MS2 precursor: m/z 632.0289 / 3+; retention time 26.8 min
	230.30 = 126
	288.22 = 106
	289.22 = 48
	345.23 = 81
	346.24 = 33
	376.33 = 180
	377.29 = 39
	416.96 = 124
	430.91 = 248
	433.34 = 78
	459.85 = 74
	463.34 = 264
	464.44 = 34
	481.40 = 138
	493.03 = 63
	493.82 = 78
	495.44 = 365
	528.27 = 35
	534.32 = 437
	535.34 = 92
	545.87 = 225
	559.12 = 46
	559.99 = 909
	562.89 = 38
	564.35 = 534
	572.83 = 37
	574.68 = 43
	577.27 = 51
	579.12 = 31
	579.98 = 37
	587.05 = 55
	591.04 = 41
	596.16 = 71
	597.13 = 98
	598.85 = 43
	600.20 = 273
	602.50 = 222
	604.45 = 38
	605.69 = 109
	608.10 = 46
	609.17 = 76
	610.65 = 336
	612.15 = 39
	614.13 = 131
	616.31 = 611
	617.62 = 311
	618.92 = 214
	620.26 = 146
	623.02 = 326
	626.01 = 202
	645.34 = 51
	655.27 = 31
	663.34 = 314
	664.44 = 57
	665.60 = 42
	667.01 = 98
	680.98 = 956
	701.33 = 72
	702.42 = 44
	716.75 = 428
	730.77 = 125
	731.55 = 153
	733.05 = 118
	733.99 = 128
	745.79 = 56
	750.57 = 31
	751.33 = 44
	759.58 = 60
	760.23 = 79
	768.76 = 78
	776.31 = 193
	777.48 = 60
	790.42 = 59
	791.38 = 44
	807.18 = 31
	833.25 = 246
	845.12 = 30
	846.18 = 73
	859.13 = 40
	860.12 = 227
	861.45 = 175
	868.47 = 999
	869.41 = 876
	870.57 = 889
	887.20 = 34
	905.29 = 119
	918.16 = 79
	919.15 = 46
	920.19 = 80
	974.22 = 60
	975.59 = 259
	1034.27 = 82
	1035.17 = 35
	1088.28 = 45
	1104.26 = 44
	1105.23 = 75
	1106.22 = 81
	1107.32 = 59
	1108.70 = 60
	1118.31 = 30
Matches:
* [TMT6plex]-GK[TMT6plex]SEEELEASK[TMT6plex], 99%
Chemical formula: C73[13C]12H143N16[15N]3O28 | Theoretical neutral mass: 1893.0664 Da | Precursor mass error: -0.8 ppm | Backbone bonds with an ion: 8 of 10 | Precursor neutral mass: 1893.065 Da | Residues whose order the peaks leave open: G1-S3
What each peak is:
ion	m/z
y1	376.33
y1 M+1	377.29
b4++	430.91
y2	463.34
y2 M+1	464.44
b5++	495.44
y3	534.32
y3 M+1	535.34
b6++	559.99
b7++ or a2	616.31
y4-H2O	645.34
y4	663.34
y4 M+1	664.44
b8++	680.98
b9++	716.75
b3	731.55
y5	776.31
y5 M+1	777.48
y6	905.29

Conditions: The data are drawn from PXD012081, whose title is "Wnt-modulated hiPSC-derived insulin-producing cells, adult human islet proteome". Source species: Homo sapiens. Conditions of this sample: run type: fraction series; material: hiPSC-derived pancreatic endocrine cells and adult pancreatic islets (mixed in TMT pool); extract: basic pH reversed-phase peptide fraction. The peptides come from proteins digested with trypsin. These are CID spectra acquired on Orbitrap Fusion. The fragment scans are low resolution (about ±0.5 m/z).